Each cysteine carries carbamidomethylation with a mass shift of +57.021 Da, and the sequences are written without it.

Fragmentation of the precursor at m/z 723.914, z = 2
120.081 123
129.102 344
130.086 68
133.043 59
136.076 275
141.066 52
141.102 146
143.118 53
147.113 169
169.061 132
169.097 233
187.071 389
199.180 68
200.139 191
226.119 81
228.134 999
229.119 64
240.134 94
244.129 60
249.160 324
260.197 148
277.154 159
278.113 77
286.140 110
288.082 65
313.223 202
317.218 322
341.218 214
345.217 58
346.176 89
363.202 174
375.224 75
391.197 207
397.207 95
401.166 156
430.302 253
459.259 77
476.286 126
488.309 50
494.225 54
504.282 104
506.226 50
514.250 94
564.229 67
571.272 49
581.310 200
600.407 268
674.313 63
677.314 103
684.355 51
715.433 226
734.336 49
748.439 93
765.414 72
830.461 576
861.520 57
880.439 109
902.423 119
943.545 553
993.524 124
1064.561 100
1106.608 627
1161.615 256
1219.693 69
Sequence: GGIIYIDDGLIGLK
Estimated confidence: almost certain
Mods: none
Calculated mass: 1445.8130 Da
Cleavages seen: 10 of 13
Protein match: Pyruvate kinase (pklr, A0A8C4E580)
Organism: Dicentrarchus labrax
Precursor neutral mass: 1445.813 Da
Peak identities:
ion	m/z
b3	228.134
y10	1106.608
y8	830.461
y9	943.545
y1-H2O	129.102
internal IY-CO	249.160
y3	317.218
imm(Y)	136.076
y6	600.407
y4	430.302
y7	715.433
b4	341.218
a4	313.223
a3	200.139
y1	147.113
internal IY	277.154
internal IDDG	401.166
y2	260.197
a5	476.286
b5	504.282
y11	1219.693
y1-NH3	130.086
internal DDG	288.082
internal ID	229.119
Likely interfering peptide: EGVPALDNYLDKL/2 at m/z 723.88, with b2 187.071, b3 286.140, y3 375.224, y4 488.309, y6 765.414, y7 880.439, y8 993.524, y9 1064.561, y10 1161.615

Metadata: The sample was taken from Dicentrarchus labrax. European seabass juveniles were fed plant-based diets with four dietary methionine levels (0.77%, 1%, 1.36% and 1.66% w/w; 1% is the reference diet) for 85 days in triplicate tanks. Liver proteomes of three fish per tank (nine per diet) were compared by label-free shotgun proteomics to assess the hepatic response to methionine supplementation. Experimental condition: material: liver; time: 85 days of feeding. The digesting enzyme was trypsin. The instrument was Q Exactive.